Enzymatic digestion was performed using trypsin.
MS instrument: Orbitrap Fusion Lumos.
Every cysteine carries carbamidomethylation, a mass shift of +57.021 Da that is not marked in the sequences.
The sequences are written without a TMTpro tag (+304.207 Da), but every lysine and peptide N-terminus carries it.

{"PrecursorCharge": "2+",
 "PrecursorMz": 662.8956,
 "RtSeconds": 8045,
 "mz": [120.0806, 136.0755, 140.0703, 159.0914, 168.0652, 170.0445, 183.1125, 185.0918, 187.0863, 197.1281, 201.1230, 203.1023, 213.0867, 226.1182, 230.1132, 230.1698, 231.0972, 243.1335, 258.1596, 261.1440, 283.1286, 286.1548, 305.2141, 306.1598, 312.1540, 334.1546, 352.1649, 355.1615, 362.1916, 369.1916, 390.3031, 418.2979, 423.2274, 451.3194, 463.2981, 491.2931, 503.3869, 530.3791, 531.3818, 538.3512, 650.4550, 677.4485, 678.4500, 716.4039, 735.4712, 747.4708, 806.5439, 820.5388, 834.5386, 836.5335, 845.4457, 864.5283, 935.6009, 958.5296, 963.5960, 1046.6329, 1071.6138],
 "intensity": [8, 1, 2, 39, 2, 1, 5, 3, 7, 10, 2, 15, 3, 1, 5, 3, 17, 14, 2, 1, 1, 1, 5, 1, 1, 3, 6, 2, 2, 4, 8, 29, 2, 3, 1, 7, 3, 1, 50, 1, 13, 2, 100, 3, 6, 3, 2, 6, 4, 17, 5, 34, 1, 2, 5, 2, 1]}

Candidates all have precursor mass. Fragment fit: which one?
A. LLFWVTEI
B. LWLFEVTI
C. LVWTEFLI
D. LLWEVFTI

LLFWVTEI, choice A. Matching b and y ions: 7 for A, 2 for B, 1 for C and 2 for D.

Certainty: secure
Fragment matches: 261.14 y_2 | 362.19 y_3 | 418.30 b_1 | 531.38 b_2 | 678.45 b_3 | 864.53 b_4 | 963.60 b_5 | 243.13 y_2-H2O | 1046.63 b_6-H2O | 390.30 a_1 | 503.39 a_2 | 650.46 a_3 | 836.53 a_4 | 935.60 a_5 | 183.11 internal VT-H2O | 201.12 internal VT | 203.10 internal TE-CO | 213.09 internal TE-H2O | 231.10 internal TE | 258.16 internal WV-CO | 286.15 internal WV | 306.16 internal FW-CO | 334.15 internal FW | 120.08 imm. F | 159.09 imm. W | 305.21 intact tag